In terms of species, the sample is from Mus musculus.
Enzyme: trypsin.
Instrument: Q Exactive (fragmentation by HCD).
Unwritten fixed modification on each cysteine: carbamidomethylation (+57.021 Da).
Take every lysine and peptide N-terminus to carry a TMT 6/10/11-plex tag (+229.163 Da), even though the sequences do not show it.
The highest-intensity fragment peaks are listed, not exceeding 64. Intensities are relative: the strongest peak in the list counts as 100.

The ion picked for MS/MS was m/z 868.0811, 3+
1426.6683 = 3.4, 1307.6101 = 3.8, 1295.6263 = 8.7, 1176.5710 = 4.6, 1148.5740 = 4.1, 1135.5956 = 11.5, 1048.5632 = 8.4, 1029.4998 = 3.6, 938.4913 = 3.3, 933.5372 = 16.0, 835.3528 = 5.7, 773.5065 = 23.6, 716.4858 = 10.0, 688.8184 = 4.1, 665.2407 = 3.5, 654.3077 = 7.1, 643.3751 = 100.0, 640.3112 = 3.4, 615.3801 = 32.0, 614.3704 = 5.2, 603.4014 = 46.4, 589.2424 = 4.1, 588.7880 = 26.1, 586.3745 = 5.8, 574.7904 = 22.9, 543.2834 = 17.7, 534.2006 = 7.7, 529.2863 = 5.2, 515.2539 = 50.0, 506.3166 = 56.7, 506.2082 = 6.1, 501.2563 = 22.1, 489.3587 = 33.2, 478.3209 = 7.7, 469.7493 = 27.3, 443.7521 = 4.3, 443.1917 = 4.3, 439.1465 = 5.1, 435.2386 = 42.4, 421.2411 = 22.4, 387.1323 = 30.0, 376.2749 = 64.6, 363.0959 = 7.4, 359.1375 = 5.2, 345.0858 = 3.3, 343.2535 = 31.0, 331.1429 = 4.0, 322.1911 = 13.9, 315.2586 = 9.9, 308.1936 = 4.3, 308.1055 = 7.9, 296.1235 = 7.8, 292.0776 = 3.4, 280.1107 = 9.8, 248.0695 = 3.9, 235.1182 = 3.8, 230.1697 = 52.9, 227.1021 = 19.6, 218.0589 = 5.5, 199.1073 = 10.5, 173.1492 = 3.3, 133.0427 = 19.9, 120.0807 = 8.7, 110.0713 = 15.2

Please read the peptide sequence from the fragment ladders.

The precursor, m/z 868.0811 with charge state 3+, has neutral mass 2601.221 Da.

The y series is read from the C-terminus and starts from water plus a proton (19.018):
y1 376.2749: +357.2571 = K(+229.16)
y2 489.3587: +113.0838 = L/I
y3 603.4014: +114.0427 = N
y4 716.4858: +113.0844 = L/I
y5 773.5065: +57.0207 = G
y6 933.5372: +160.0307 = C(+57.02)
y7 1048.5632: +115.0260 = D
y8 1135.5956: +87.0324 = S
y9 1295.6263: +160.0307 = C(+57.02)
y10 1426.6683: +131.0420 = M
MH+ minus the last y ion: 1175.56 = an unassigned stretch

b ladder, read from the N-terminal end, beginning with a proton (1.007):
b1 343.2535: +342.2462 = L/I with the terminal +229.16
b2 506.3166: +163.0631 = Y
b3 643.3751: +137.0585 = H
b? 1029.4998: +386.1247 = an unassigned stretch
b? 1176.5710: +147.0712 = F
b? 1307.6101: +131.0391 = M

Combined: LYH<gap 386.1247>FMCSDCGLNLK. These steps give only the mass of each gap. Leu and Ile weigh the same, so both are written L.

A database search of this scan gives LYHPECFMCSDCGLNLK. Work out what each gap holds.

386.1247 Da is PEC[Carbamidomethyl], whose residues add up to 386.126.
Peptide mass: 2601.225 Da (calculated).

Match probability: 99%
Matched peaks: 376.2749 = y1, 489.3587 = y2, 603.4014 = y3, 716.4858 = y4, 773.5065 = y5, 933.5372 = y6, 1048.5632 = y7, 1135.5956 = y8, 1295.6263 = y9, 1426.6683 = y10, 343.2535 = b1, 506.3166 = b2, 643.3751 = b3, 322.1911 = b3^2, 435.2386 = b5^2, 1029.4998 = b6, 515.2539 = b6^2, 1176.5710 = b7, 588.7880 = b7^2, 1307.6101 = b8, 654.3077 = b8^2, 835.3528 = b11^2, 586.3745 = y3-NH3, 315.2586 = a1, 478.3209 = a2, 615.3801 = a3, 1148.5740 = a7, 199.1073 = internal PE-CO, 218.0589 = internal CG, 227.1021 = internal PE, 235.1182 = internal HP, 248.0695 = internal CS, 280.1107 = internal CF-CO, 292.0776 = internal MC, 308.1055 = internal CF, 331.1429 = internal CGL, 345.0858 = internal CSD-H2O, 363.0959 = internal CSD, 387.1323 = internal PEC, 439.1465 = internal CFM, 534.2006 = internal PECF, 665.2407 = internal PECFM, 110.0713 = imm(H), 120.0807 = imm(F), 133.0427 = imm(C(cam)), 230.1697 = whole tag